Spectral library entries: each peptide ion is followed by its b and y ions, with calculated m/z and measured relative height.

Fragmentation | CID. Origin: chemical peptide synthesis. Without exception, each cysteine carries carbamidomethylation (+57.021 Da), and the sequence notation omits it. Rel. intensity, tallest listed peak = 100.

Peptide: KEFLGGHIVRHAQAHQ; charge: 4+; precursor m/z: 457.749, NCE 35
{147.076, 6.6} = y1;
{178.090, 0.1} = y3++;
{203.110, 0.1} = b3++;
{231.114, 0.9} = y6+++;
{242.119, 0.6} = y4++;
{257.138, 0.1} = b7+++;
{258.145, 0.5} = b2;
{284.135, 1.1} = y2;
{288.163, 0.1} = b5++;
{294.833, 0.1} = b8+++;
{316.170, 0.1} = y8+++;
{346.167, 2.0} = y6++;
{353.865, 1.5} = y9+++;
{355.172, 1.5} = y3;
{379.889, 0.7} = b10+++;
{385.203, 4.9} = b7++;
{399.551, 6.3} = y10+++;
{405.213, 0.7} = b3;
{418.559, 2.0} = y11+++;
{424.218, 1.2} = y7++;
{425.575, 4.5} = b11+++;
{437.566, 5.1} = y12+++;
{449.254, 43.7} = b12+++;
{473.752, 16.0} = y8++;
{475.260, 6.2} = y13+++;
{483.231, 1.0} = y4;
{491.279, 0.3} = b9++;
{491.941, 1.3} = b13+++;
{515.620, 2.1} = b14+++;
{518.297, 2.5} = b4;
{554.268, 2.2} = y5;
{561.306, 100.0} = b15+++;
{569.330, 2.3} = b10++;
{575.319, 0.6} = b5;
{598.823, 3.2} = y10++;
{627.334, 2.1} = y11++;
{632.340, 2.0} = b6;
{637.859, 1.1} = b11++;
{655.845, 13.8} = y12++;
{673.378, 1.2} = b12++;
{691.327, 1.1} = y6;
{712.387, 9.4} = y13++;
{737.407, 1.4} = b13++;
{769.399, 2.8} = b7;
{772.926, 9.4} = b14++;
{785.921, 0.1} = y14++;
{841.455, 0.1} = b15++;
{847.428, 0.1} = y7;
{882.483, 0.1} = b8;
{946.497, 0.1} = y8;
{981.552, 0.1} = b9;
{1059.581, 0.1} = y9;
{1137.653, 0.1} = b10;
{1274.712, 0.1} = b11;
{1345.749, 0.1} = b12

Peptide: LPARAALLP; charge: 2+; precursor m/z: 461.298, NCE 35
{211.144, 6.2} = b2;
{229.155, 19.2} = y2;
{255.163, 3.8} = b5++;
{282.181, 1.5} = b3;
{290.682, 5.3} = b6++;
{342.239, 3.5} = y3;
{347.224, 12.3} = b7++;
{356.229, 12.4} = y7++;
{403.766, 64.8} = b8++;
{404.756, 21.4} = y8++;
{413.276, 7.7} = y4;
{438.282, 12.8} = b4;
{484.313, 0.6} = y5;
{580.357, 5.7} = b6;
{693.441, 28.5} = b7;
{711.451, 18.2} = y7;
{806.525, 100.0} = b8;
{808.504, 7.3} = y8

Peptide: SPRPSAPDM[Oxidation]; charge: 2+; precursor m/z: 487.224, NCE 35
{166.053, 8.5} = y1;
{185.092, 0.5} = b2;
{263.143, 0.6} = b5++;
{281.080, 3.8} = y2;
{341.193, 11.6} = b3;
{347.188, 1.9} = b7++;
{378.133, 83.0} = y3;
{395.182, 1.1} = y7++;
{404.701, 4.7} = b8++;
{438.246, 25.1} = b4;
{443.708, 1.8} = y8++;
{449.170, 4.5} = y4;
{525.278, 4.9} = b5;
{536.202, 0.1} = y5;
{596.315, 100.0} = b6;
{633.255, 12.8} = y6;
{693.368, 3.1} = b7;
{789.356, 1.7} = y7;
{808.395, 17.7} = b8

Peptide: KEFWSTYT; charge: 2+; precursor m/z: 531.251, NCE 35
{258.145, 2.5} = b2;
{283.129, 21.4} = y2;
{296.150, 0.1} = b4++;
{384.177, 5.3} = y3;
{405.213, 17.0} = b3;
{471.209, 46.9} = y4;
{471.721, 46.9} = b7++;
{591.293, 52.7} = b4;
{657.288, 16.2} = y5;
{678.325, 14.2} = b5;
{779.372, 36.2} = b6;
{804.356, 7.7} = y6;
{933.399, 0.9} = y7;
{942.436, 100.0} = b7

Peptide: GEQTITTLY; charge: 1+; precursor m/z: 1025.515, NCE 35
{295.165, 0.1} = y2;
{315.130, 0.6} = b3;
{396.213, 0.1} = y3;
{416.178, 0.9} = b4;
{497.261, 0.5} = y4;
{529.262, 6.3} = b5;
{610.345, 1.1} = y5;
{630.309, 4.5} = b6;
{711.392, 1.0} = y6;
{731.357, 12.6} = b7;
{839.451, 1.1} = y7;
{844.441, 100.0} = b8

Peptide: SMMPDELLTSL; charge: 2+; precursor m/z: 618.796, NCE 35
{219.080, 21.6} = b2;
{219.134, 21.6} = y2;
{320.182, 18.3} = y3;
{350.120, 12.4} = b3;
{433.266, 21.3} = y4;
{447.173, 1.7} = b4;
{546.350, 56.7} = y5;
{562.200, 100.0} = b5;
{675.392, 10.7} = y6;
{691.243, 47.7} = b6;
{790.419, 2.9} = y7;
{804.327, 28.8} = b7;
{887.472, 39.1} = y8;
{917.411, 32.3} = b8;
{1018.458, 15.6} = b9;
{1018.513, 15.6} = y9;
{1105.490, 4.0} = b10

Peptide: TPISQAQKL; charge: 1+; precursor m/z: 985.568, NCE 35
{312.192, 4.7} = b3;
{388.255, 3.4} = y3;
{399.224, 4.1} = b4;
{459.293, 13.1} = y4;
{527.282, 19.8} = b5;
{587.351, 5.5} = y5;
{598.320, 43.8} = b6;
{674.383, 70.2} = y6;
{726.378, 68.4} = b7;
{787.467, 16.7} = y7;
{854.473, 100.0} = b8;
{884.520, 6.5} = y8

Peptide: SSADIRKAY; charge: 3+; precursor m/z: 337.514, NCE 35
{175.071, 12.4} = b2;
{182.081, 1.4} = y1;
{191.110, 0.3} = y3++;
{246.108, 1.3} = b3;
{253.118, 0.5} = y2;
{269.161, 0.2} = y4++;
{315.664, 0.9} = b6++;
{325.703, 100.0} = y5++;
{361.135, 26.3} = b4;
{379.711, 0.1} = b7++;
{381.213, 0.2} = y3;
{383.216, 1.1} = y6++;
{415.230, 0.8} = b8++;
{418.735, 34.2} = y7++;
{462.251, 16.1} = y8++;
{474.219, 0.1} = b5;
{537.314, 0.1} = y4;
{650.398, 0.1} = y5;
{765.425, 0.1} = y6

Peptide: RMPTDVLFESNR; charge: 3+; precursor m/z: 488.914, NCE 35
{145.085, 0.1} = y2++;
{175.119, 1.6} = y1;
{193.104, 0.1} = b3++;
{253.122, 0.6} = y4++;
{288.149, 0.7} = b2;
{289.162, 7.2} = y2;
{301.142, 0.6} = b5++;
{326.656, 36.3} = y5++;
{350.676, 17.9} = b6++;
{376.194, 28.5} = y3;
{383.198, 22.5} = y6++;
{385.202, 0.8} = b3;
{407.218, 100.0} = b7++;
{432.732, 3.3} = y7++;
{480.752, 46.0} = b8++;
{505.237, 48.8} = y4;
{540.770, 0.3} = y9++;
{545.273, 48.4} = b9++;
{588.790, 16.9} = b10++;
{589.296, 16.9} = y10++;
{601.276, 8.1} = b5;
{645.811, 2.8} = b11++;
{652.305, 70.6} = y5;
{654.816, 0.5} = y11++;
{700.345, 42.5} = b6;
{765.389, 6.7} = y6;
{813.429, 30.8} = b7;
{864.457, 0.3} = y7;
{960.497, 1.2} = b8;
{979.484, 0.1} = y8

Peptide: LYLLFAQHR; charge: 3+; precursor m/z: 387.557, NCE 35
{156.593, 0.1} = y2++;
{175.119, 0.8} = y1;
{256.140, 0.6} = y4++;
{277.155, 14.5} = b2;
{312.178, 0.7} = y2;
{329.675, 5.7} = y5++;
{440.236, 0.8} = y3;
{442.759, 100.0} = y7++;
{503.323, 0.6} = b4;
{511.274, 3.1} = y4;
{524.290, 22.4} = y8++;
{650.391, 0.3} = b5;
{658.342, 1.8} = y5;
{721.428, 0.1} = b6;
{771.426, 0.2} = y6